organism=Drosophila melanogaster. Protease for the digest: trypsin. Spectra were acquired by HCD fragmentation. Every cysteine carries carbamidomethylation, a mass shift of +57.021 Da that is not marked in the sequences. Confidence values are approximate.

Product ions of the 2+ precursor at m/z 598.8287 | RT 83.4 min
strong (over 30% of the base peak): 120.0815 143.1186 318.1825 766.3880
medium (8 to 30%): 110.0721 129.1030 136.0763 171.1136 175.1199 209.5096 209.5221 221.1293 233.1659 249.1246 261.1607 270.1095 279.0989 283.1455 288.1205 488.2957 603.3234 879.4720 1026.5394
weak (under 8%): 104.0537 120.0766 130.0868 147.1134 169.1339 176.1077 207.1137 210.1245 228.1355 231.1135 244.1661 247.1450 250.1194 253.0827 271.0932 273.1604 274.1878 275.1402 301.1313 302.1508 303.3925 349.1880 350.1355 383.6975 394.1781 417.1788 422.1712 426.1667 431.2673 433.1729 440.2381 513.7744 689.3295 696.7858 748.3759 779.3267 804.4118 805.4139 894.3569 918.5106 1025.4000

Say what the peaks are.
Imm-F (120.0815), Imm-Y (136.0763), a2 (143.1186), b2 (171.1136), y1 (175.1199), int(IF-CO) (233.1659), int(IF) (261.1607), int(YD) (279.0989), b3 (318.1825), y6(2+) (383.6975), b4 (431.2673), y7(2+) (440.2381), y4 (488.2957), y8(2+) (513.7744), y5 (603.3234), b7-H2O (748.3759), y7 (879.4720), y8 (1026.5394)

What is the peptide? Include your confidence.
GIFLYDGQKR
Certainty: very high
Close rivals: n/a

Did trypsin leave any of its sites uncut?
n = 1; after K9.

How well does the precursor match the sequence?
Since the calculated m/z is 598.8248, the error works out to +6.6 ppm.